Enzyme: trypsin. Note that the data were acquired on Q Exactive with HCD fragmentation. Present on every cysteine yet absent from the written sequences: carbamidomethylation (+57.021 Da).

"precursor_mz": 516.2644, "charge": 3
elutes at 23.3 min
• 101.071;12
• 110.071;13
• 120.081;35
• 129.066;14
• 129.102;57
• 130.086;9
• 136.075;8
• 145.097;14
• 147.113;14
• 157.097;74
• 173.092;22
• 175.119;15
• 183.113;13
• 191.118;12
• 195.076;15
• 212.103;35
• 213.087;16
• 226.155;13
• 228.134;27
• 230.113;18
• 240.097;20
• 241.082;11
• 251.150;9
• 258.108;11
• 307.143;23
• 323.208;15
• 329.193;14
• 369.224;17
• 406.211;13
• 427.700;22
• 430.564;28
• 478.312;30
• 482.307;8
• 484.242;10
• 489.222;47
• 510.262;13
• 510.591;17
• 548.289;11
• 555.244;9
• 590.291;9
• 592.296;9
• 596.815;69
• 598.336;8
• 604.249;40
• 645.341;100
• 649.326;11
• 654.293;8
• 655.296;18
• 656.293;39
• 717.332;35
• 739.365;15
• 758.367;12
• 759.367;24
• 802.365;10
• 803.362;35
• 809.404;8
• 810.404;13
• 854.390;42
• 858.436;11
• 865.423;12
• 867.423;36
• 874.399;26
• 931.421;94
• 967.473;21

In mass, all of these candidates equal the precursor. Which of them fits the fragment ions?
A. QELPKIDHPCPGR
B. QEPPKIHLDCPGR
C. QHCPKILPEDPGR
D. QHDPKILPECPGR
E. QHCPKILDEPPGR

Pick B, QEPPKIHLDCPGR. For the b and y ions, the match counts are 5 for A, 13 for B, 2 for C, 3 for D and 2 for E.

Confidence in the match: 99%
Annotation:
ion	m/z
y1	175.12
y3	329.19
y4	489.22
y5	604.25
y6	717.33
y7	854.39
y7++	427.70
y8	967.47
y8++	484.24
y9++	548.29
y10++	596.82
y11++	645.34
y11+++	430.56
b2	258.11
b2-H2O	240.10
b2-NH3	241.08
b11-H2O++	649.33
a1	101.07
a2	230.11
parent-H2O+++	510.26
parent-NH3+++	510.59
int PPK	323.21
immonium H	110.07